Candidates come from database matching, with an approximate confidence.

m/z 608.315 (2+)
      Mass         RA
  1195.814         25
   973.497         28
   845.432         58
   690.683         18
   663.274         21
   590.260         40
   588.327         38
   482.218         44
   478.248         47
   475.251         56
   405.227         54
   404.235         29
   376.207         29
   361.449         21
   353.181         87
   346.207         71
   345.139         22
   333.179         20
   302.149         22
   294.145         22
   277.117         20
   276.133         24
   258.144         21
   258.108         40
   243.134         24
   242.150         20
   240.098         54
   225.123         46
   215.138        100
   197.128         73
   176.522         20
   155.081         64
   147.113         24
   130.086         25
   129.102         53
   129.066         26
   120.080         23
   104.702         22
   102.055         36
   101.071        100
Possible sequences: {"ELQEQLEAQK": "near certain"}
Modifications: none
Theoretical neutral mass: 1214.6143 Da
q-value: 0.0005
Protein's organism: Physcomitrium patens
Stretches of unproven order: E1-L2, E4-Q5, A8-Q9
Peak assignments: 101.071 imm Q, 102.055 a1, 129.102 y1-H2O, 130.086 y1-NH3, 147.113 y1, 215.138 a2, 225.123 b2-H2O, 240.098 internal-QE-H2O, 242.150 internal-LQ, 243.134 b2, 258.108 internal-QE, 258.144 y2-NH3, 346.207 y3, 353.181 b3-H2O, 475.251 y4, 478.248 y8-H2O++, 482.218 b4-H2O, 588.327 y5, 845.432 y7, 973.497 y8

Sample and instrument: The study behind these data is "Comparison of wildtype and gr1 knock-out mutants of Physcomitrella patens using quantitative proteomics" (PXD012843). The sample was obtained from Physcomitrium patens. Recorded for this sample: material: protonema; treatment: high light; time: 1 h; mixed genotypes: wild type background (plastid roGFP2 sensor line) and gr1 knockout. The protease used was trypsin. Setup: Q Exactive, HCD.